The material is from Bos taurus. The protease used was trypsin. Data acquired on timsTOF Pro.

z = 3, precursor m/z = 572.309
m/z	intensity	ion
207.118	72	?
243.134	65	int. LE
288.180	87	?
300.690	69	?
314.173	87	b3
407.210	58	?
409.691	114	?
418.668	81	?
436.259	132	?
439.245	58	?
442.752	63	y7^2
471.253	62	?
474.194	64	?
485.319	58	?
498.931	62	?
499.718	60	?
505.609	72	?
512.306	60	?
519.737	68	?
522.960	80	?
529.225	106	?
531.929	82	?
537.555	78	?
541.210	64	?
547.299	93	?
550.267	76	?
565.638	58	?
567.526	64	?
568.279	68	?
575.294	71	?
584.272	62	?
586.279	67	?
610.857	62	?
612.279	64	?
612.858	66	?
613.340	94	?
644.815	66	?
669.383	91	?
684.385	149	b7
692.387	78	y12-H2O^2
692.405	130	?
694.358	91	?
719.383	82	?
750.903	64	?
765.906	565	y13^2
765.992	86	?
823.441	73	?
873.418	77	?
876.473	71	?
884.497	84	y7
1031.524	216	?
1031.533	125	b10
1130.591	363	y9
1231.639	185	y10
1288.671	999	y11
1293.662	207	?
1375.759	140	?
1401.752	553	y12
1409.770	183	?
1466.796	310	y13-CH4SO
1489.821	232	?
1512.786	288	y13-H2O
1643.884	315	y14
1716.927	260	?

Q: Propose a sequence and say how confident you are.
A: ALELGTVM[+15.9949]TVFSFRK
Assignment confidence: 99%

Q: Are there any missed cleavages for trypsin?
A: Total missed: 1 (after R14).

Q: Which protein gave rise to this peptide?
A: 1-phosphatidylinositol 4,5-bisphosphate phosphodiesterase gamma (PLCG2, A0AAA9S613), residues 76 to 90.